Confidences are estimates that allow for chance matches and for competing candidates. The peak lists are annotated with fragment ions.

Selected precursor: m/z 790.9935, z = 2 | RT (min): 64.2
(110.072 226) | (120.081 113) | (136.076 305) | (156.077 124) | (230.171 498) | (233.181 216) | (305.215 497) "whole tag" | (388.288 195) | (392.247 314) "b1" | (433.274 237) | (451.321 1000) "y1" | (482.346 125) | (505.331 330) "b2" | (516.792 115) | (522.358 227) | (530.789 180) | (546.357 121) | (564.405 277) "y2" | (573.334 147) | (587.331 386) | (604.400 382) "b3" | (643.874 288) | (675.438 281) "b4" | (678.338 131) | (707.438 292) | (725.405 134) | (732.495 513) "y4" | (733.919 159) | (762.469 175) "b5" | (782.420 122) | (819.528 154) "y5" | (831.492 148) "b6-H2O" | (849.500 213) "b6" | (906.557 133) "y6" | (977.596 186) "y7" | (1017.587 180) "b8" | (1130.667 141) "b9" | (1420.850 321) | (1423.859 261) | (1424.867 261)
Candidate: [TMTpro]-SLVASSPALK[TMTpro] (very likely, 90%)
Modified residues: a TMTpro tag on the N-terminus and a TMTpro tag on K10; Precursor error: -4.4 ppm; Share of listed intensity explained: 49%; Bonds covered: 8 of 9; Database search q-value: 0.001; Source protein: HEAT repeat-containing protein 5A (HEATR5A, Q86XA9); Taxon: Homo sapiens

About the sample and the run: Recorded for this sample: organism: Homo sapiens; influenza A virus; strain: A549; material: cells; fraction: F14. The digesting enzyme was trypsin. Precursors were fragmented using HCD.